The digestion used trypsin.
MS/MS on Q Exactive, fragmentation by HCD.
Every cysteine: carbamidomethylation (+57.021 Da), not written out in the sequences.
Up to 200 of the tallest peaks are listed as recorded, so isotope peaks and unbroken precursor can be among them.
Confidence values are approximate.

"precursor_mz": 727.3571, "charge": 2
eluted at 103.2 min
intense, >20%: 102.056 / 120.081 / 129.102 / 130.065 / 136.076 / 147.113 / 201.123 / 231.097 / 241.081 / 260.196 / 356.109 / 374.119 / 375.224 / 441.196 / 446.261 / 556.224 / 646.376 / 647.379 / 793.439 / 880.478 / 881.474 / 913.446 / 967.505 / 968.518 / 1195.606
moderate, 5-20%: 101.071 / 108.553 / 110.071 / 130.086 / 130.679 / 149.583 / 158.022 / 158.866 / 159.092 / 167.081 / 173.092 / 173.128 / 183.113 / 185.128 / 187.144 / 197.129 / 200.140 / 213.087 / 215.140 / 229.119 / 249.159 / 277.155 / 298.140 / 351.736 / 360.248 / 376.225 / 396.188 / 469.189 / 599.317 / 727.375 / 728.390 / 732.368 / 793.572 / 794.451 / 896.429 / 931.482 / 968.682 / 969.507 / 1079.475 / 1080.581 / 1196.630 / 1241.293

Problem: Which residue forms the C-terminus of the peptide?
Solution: K, lysine.

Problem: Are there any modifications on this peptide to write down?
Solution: No, there is none to report.

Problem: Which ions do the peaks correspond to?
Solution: 147.113 y1, 260.196 y2, 375.224 y3, 446.261 y4, 646.376 y6, 793.439 y7, 880.478 y8, 967.505 y9, 1080.581 y10, 374.119 b3, 129.102 y1-H2O, 130.086 y1-NH3, 241.081 b2-H2O, 356.109 b3-H2O, 469.189 b4-H2O, 556.224 b5-H2O, 102.056 a1, 231.097 a2, 173.128 int(LS-CO), 183.113 int(LS-H2O), 185.128 int(IA), 201.123 int(LS), 229.119 int(DL), 120.081 Imm-F, 376.225 y3 isotope, 647.379 y6 isotope, 881.474 y8 isotope

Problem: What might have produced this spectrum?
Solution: EEDLSSFSIADLK - high, 99%